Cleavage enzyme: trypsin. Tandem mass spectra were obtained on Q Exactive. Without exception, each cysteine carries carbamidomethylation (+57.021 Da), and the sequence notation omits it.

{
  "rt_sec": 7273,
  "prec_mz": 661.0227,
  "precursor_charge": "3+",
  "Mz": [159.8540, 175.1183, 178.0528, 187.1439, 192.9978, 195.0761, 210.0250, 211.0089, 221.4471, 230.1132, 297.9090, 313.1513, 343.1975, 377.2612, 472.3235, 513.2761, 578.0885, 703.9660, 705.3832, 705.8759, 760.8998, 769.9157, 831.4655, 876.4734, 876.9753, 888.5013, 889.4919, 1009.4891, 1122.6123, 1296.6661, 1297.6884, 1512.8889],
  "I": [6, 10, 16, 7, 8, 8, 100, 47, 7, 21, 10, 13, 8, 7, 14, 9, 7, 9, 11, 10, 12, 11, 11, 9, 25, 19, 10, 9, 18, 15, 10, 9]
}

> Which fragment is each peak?
175.1183: y1 +R; 472.3235: y4 +LAI; 831.4655: y7 +PFD; 888.5013: y8 +G; 513.2761: y9^2 +H; 1122.6123: y10 +P; 1296.6661: y12 +SS; 705.3832: y13^2 +L; 876.4734: y16^2 +TIQ; 230.1132: b2 +TQ; 760.8998: y14-NH3^2; 313.1513: b3-H2O; 343.1975: internal QTI

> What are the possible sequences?
TQTIQLSSPHGPFDLAIR
Conf.: 99%
Other candidates: none found